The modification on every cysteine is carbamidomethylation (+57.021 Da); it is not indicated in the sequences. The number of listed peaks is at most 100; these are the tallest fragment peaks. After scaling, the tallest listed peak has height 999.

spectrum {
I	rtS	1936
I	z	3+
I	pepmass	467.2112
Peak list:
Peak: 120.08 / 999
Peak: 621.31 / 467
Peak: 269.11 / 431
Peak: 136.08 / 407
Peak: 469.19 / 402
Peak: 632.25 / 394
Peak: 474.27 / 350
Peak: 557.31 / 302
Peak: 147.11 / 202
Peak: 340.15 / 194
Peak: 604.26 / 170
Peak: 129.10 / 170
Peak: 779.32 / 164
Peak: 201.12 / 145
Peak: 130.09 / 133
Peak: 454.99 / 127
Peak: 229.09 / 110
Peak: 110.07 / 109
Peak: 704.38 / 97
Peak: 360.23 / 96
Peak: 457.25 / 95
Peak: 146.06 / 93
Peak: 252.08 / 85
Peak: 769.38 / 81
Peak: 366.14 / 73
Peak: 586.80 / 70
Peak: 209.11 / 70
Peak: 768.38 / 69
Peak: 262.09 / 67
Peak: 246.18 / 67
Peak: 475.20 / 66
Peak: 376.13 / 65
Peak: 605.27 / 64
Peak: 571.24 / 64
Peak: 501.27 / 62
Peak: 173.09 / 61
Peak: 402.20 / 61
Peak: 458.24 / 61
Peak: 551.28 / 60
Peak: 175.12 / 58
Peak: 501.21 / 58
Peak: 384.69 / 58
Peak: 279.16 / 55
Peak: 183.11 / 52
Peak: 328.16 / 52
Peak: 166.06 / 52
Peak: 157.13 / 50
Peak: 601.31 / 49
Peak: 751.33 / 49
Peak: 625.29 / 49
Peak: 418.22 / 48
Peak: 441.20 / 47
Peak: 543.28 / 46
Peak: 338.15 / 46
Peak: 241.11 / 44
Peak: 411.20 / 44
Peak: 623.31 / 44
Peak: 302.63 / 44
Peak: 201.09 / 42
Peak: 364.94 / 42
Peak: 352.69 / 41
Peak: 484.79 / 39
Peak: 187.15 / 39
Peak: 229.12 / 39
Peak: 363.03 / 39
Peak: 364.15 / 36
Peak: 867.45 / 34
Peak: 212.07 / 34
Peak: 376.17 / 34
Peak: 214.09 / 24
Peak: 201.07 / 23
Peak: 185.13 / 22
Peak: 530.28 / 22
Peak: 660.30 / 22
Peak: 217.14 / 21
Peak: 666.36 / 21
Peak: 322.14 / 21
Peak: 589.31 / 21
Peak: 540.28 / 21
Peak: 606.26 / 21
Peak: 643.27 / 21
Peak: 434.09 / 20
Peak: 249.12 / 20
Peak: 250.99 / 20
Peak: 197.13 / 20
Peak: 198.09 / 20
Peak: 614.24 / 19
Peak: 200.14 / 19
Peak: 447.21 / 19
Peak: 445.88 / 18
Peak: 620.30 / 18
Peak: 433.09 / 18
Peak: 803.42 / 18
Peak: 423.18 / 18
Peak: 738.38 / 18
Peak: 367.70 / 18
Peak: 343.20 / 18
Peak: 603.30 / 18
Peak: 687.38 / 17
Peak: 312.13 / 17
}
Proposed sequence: MHAEYFM[Oxidation]NNVK (0.99)
Formula: C61H90N16O18S2 | Source protein: Kelch-like protein 10 (KLHL10, Q6JEL2) | Location: 234-244 | Measured neutral mass: 1398.612 Da | Order not fixed by the main ion series: M1-H2
Peak identities:
imm H: 110.07
imm F: 120.08
y1-H2O+: 129.10
y1-NH3+: 130.09
imm Y: 136.08
y1+: 147.11
internal-AE-CO: 173.09
internal-AE: 201.09
internal-HA: 209.11
internal-NN: 229.09
a2+: 241.11
y2+: 246.18
internal-M[Oxidation]N: 262.09
b2+: 269.11
b3-H2O+: 322.14
internal-NNV: 328.16
internal-HAE: 338.15
b3+: 340.15
y3-NH3+: 343.20
y6-CH4SO++: 352.69
y3+: 360.23
internal-AEY: 364.15
internal-M[Oxidation]NN: 376.13
y6++: 384.69
a4+: 441.20
precursor-CH4SO+++: 445.88
y4-NH3+: 457.25
b4+: 469.19
y4+: 474.27
internal-M[Oxidation]NNV: 475.20
internal-HAEY: 501.21
y5-CH4SO+: 557.31
a5+: 604.26
b5-H2O+: 614.24
y5+: 621.31
b5+: 632.25
y6-CH4SO+: 704.38
a6+: 751.33
y6+: 768.38
b6+: 779.32
y7-CH4SO+: 867.45

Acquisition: This sample is of Homo sapiens origin. The method of fragmentation was HCD.